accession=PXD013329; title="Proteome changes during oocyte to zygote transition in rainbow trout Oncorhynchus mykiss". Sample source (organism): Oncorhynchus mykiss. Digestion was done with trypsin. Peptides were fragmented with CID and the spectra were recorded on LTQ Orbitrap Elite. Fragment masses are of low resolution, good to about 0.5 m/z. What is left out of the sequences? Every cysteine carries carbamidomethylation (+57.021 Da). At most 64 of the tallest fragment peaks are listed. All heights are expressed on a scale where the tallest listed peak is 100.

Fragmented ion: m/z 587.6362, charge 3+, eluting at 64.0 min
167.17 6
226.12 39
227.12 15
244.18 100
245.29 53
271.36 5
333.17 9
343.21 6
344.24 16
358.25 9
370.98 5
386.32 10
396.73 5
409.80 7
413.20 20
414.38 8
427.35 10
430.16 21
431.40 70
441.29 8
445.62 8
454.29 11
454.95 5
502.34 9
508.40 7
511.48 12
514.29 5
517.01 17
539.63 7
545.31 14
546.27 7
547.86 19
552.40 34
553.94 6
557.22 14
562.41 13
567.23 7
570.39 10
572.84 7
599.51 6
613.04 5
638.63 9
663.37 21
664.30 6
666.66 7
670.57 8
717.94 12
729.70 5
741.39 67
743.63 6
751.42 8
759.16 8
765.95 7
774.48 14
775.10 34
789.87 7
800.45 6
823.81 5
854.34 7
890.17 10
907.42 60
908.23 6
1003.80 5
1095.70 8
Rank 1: LQIIMAALDENDTWK 0.99
Mods: none; Precursor mass error: +3.0 ppm; Backbone bonds with an ion: 7 of 14; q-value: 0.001; Precursor neutral mass: 1759.887 Da
Assigned peaks: 167.17 (y2++) | 333.17 (y2+) | 396.73 (y6++) | 454.29 (y7++) | 572.84 (y10-H2O++) | 599.51 (b5+) | 663.37 (y5+) | 664.30 (y5+ 13C) | 670.57 (b6+) | 741.39 (b7+) | 751.42 (y13-H2O++) | 774.48 (y6-H2O+) | 907.42 (y7+) | 908.23 (y7+ 13C)